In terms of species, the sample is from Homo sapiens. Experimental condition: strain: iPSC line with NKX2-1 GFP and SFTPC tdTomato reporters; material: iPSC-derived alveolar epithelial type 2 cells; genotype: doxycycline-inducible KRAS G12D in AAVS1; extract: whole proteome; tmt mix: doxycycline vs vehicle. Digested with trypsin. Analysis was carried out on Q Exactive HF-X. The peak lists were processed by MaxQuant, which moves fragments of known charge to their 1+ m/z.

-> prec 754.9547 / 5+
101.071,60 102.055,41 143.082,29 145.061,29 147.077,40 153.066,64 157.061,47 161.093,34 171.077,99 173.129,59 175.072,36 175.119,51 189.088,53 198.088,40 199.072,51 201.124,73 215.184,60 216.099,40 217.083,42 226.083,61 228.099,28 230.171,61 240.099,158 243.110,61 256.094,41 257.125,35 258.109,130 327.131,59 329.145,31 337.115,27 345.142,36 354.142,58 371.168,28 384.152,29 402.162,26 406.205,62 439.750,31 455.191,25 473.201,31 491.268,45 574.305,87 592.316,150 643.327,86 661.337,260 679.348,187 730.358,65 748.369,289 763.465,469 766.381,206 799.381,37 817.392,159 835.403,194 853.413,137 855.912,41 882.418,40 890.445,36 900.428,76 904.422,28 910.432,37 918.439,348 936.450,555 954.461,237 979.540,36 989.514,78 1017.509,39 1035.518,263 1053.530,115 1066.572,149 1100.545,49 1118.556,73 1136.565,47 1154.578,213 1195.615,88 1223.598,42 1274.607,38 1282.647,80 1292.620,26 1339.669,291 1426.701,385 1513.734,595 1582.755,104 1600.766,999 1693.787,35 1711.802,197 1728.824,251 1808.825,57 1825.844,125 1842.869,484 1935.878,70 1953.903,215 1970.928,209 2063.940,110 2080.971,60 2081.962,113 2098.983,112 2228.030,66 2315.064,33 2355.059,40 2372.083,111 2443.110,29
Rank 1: [TMT6plex]-SSSTSSSTVTSSAGSEQQNQSSSGSESTDK[TMT6plex]GSSR
Confidence in the match: 99%
PTMs: a TMT 6/10/11-plex tag on the N-terminus and a TMT 6/10/11-plex tag on K30
Precursor mass error: +0.2 ppm
Explained intensity: 84%
Backbone bonds with an ion: 29 of 33
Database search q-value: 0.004
Source protein: RING1 and YY1-binding protein (RYBP, Q8N488)
Measured neutral mass: 3769.737 Da
Order not shown by the fragments: S1-S3
Fragment assignments:
imm(Q): 101.071
imm(E): 102.055
int. GS: 145.061
int. SS-CO: 147.077
int. SS-H2O: 157.061
int. ST-CO: 161.093
int. ST-H2O: 171.077
int. TV-CO: 173.129
int. SS: 175.072
y_1: 175.119
int. ST: 189.088
int. QS-H2O: 198.088
int. SE-H2O: 199.072
int. TV: 201.124
int. QS: 216.099
int. SE: 217.083
intact tag: 230.171
int. EQ-H2O: 240.099
int. QN: 243.110
int. QQ: 257.125
int. EQ: 258.109
int. SEQ-H2O: 327.131
int. SEQ: 345.142
int. QQN: 371.168
int. GSEQ: 402.162
y_4: 406.205
y_6++: 439.750
int. SEQQ: 473.201
b_3: 491.268
b_4-H2O: 574.305
b_4: 592.316
b_5-H2O: 661.337
b_5: 679.348
b_6-H2O: 748.369
y_5: 763.465
b_6: 766.381
b_7-H2O: 835.403
b_7: 853.413
y_15-H2O++: 855.912
b_8-H2O: 936.450
b_8: 954.461
y_7: 979.540
b_9-H2O: 1035.518
b_9: 1053.530
y_8: 1066.572
b_10-H2O: 1136.565
b_10: 1154.578
y_9: 1195.615
b_11-H2O: 1223.598
y_10: 1282.647
y_11: 1339.669
y_12: 1426.701
y_13: 1513.734
y_14-H2O: 1582.755
y_14: 1600.766
b_31++: 1711.802
y_15: 1728.824
y_16-NH3: 1825.844
y_16: 1842.869
y_17-NH3: 1953.903
y_17: 1970.928
y_18-H2O: 2080.971
y_18-NH3: 2081.962
y_18: 2098.983
y_19: 2228.030
y_20: 2315.064
y_21-NH3: 2355.059
y_21: 2372.083
y_22: 2443.110